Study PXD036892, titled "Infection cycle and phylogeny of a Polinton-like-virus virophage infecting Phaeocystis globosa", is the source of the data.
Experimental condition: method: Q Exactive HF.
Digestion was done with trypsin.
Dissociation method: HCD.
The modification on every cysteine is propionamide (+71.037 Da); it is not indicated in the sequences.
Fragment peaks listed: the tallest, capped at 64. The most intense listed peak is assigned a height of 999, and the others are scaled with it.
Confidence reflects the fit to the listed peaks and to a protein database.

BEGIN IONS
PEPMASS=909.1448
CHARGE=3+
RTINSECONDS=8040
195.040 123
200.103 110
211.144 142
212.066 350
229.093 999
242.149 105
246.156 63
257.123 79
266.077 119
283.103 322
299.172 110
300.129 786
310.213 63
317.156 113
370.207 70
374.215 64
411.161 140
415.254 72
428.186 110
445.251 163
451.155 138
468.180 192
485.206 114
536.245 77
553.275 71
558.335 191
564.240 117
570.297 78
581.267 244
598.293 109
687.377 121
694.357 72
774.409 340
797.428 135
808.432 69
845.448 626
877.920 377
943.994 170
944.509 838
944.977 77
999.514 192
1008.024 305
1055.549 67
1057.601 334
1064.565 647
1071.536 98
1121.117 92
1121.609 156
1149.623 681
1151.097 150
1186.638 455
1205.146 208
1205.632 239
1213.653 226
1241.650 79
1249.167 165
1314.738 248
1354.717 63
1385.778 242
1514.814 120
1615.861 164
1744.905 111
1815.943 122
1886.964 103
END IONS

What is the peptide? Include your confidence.
* NNAQGIIQAAETEAKEIVASEIAQAR | 99%

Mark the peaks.
int(AQ) = 200.103 | b2-NH3 = 212.066 | b2 = 229.093 | int(IQ) = 242.149 | y2 = 246.156 | int(AQG) = 257.123 | b3-NH3 = 283.103 | int(QGI) = 299.172 | b3 = 300.129 | int(AQGI) = 370.207 | y3 = 374.215 | b4-NH3 = 411.161 | b4 = 428.186 | y4 = 445.251 | b5-NH3 = 468.180 | b5 = 485.206 | y5 = 558.335 | a6 = 570.297 | b6-NH3 = 581.267 | b6 = 598.293 | y6 = 687.377 | b7-NH3 = 694.357 | y7 = 774.409 | y15 2+ = 808.432 | y8 = 845.448 | y18 2+ = 943.994 | y9 = 944.509 | y19-NH3 2+ = 999.514 | y19 2+ = 1008.024 | y20-H2O 2+ = 1055.549 | y10 = 1057.601 | y20 2+ = 1064.565 | y21 2+ = 1121.117 | y22 2+ = 1149.623 | y11 = 1186.638 | y23-NH3 2+ = 1205.146 | y23 2+ = 1213.653 | y24 2+ = 1249.167 | y12 = 1314.738 | y13 = 1385.778 | y14 = 1514.814 | y15 = 1615.861 | y16 = 1744.905 | y17 = 1815.943 | y18 = 1886.964